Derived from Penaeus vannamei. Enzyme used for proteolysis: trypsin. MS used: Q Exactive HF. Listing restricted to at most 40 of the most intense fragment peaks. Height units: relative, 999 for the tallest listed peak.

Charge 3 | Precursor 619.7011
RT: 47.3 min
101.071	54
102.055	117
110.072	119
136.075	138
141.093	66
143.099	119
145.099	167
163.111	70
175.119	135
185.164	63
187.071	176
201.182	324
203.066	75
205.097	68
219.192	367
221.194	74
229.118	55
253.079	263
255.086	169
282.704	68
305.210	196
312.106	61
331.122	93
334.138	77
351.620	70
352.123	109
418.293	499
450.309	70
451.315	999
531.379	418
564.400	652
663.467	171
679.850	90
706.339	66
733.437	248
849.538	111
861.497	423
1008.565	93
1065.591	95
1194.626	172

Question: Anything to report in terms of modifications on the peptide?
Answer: Yes, list an iTRAQ 8-plex tag on the N-terminus and an iTRAQ 8-plex tag on K11.

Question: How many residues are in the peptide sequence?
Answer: It has 11 residues.

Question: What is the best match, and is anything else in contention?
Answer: [+304.2054]-LISDQFGEVIK[+304.2054], probability 99%

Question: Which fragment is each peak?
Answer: 101.07 -> Imm-Q, 102.06 -> Imm-E, 187.07 -> int GE, 203.07 -> int SD, 205.10 -> int FG, 229.12 -> int EV, 282.70 -> y2²⁺, 305.21 -> whole tag, 331.12 -> int SDQ, 334.14 -> int FGE, 418.29 -> b1, 451.32 -> y1, 531.38 -> b2, 564.40 -> y2, 663.47 -> y3, 733.44 -> b4, 849.54 -> y5, 861.50 -> b5, 1008.57 -> b6, 1065.59 -> b7, 1194.63 -> b8